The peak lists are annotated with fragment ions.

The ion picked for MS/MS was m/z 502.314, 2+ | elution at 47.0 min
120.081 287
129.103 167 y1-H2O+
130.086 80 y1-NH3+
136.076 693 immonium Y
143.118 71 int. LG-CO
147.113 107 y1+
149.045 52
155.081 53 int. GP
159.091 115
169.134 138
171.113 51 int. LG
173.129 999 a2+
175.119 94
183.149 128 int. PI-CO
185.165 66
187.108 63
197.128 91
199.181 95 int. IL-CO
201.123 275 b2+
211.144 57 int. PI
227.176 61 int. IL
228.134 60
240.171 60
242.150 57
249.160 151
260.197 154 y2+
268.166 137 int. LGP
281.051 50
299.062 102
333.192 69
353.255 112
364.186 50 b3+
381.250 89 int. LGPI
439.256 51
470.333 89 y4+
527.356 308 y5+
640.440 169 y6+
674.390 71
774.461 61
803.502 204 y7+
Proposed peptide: SLYLGPILK (confidence 99%)
Modified residues: none; Chemical formula: C49H82N10O12; Calculated mass: 1002.6114 Da; Share of listed intensity explained: 70%; Precursor neutral mass: 1002.613 Da

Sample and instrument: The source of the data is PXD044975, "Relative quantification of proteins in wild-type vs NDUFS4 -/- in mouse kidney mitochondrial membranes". Species sampled: Mus musculus. Recorded for this sample: material: kidney mitochondrial membranes; genotype: Ndufs4 knockout (-/-); health: Leigh syndrome model; time: age 4-5 weeks. The proteins were cleaved with trypsin. MS/MS on Q Exactive HF, fragmentation by HCD.